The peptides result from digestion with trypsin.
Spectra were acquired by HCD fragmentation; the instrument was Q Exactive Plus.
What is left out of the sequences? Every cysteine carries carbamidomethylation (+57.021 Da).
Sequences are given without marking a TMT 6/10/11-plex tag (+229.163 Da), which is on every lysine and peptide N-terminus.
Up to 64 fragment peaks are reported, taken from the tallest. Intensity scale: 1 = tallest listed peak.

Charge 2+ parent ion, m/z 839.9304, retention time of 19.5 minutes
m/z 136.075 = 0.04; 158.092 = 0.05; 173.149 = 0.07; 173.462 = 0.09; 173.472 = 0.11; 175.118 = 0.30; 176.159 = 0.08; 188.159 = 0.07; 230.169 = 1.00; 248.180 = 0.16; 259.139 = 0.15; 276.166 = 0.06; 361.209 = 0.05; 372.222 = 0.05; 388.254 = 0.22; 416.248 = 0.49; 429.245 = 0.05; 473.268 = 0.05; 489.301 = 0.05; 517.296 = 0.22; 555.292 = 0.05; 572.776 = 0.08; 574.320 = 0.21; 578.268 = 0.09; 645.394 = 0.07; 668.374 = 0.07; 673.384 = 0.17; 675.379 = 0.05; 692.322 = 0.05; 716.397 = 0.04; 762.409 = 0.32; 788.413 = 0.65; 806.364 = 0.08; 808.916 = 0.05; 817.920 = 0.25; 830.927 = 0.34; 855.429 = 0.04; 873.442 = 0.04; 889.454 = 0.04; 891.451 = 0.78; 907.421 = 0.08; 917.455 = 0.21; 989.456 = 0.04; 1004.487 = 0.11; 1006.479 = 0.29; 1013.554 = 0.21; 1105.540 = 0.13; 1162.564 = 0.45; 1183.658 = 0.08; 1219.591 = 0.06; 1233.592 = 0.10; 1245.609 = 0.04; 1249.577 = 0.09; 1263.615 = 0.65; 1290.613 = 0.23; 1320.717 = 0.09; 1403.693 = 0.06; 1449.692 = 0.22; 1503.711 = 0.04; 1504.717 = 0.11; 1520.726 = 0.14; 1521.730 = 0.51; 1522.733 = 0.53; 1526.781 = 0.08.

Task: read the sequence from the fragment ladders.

The precursor at m/z 839.9304 with charge 2+ has a neutral mass of 1677.846 Da.

y series from the C-terminal end, starting value H2O + H+ (19.018):
y1 175.118: +156.100 = R
y2 276.166: +101.048 = T
y ion 675.379: +399.213 = a stretch of undetermined residues
y ion 762.409: +87.030 = S
y ion 891.451: +129.042 = E
y ion 1006.479: +115.028 = D
y ion 1263.615: +257.136 = possibly A + W, or R + T (order not shown)
Remainder from the last y ion to MH+: 415.24 = W with the terminal +229.16

b-ion series, N-terminus onward, starting at 1.007 (a proton):
b1 416.248: +415.241 = W with the terminal +229.16
b2 517.296: +101.048 = T
b3 574.320: +57.024 = G
b4 673.384: +99.064 = V
b5 788.413: +115.029 = D
b6 917.455: +129.042 = E
b7 1004.487: +87.032 = S
b8 1105.540: +101.053 = T
b9 1162.564: +57.024 = G
b10 1233.592: +71.028 = A
b11 1290.613: +57.021 = G
b12 1403.693: +113.080 = L/I
How far from the last b ion to MH+ minus water? 257.15 = possibly R + T (order not shown)

The match is the peptide WTGVDESTGAGITR. Its calculated mass is 1677.853 Da. Note that the steps do not separate L from I.

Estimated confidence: 99%
Interpreted peaks:
230.169	intact tag
891.451	y9+
788.413	b5+
1263.615	y13+
416.248	b1+
1162.564	b9+
830.927	precursor-H2O++
762.409	y8+
175.118	y1+
1006.479	y10+
1290.613	b11+
517.296	b2+
388.254	a1+
574.320	b3+
917.455	b6+
673.384	b4+
259.139	y2-NH3+
1105.540	b8+
1004.487	b7+
1233.592	b10+
572.776	y12-H2O++
645.394	a4+
1403.693	b12+
276.166	y2+
675.379	y7+
158.092	y1-NH3+
429.245	y4-NH3+
372.222	y3-NH3+
489.301	a2+
889.454	a6+
873.442	y9-H2O+
989.456	y10-NH3+
1245.609	y13-H2O+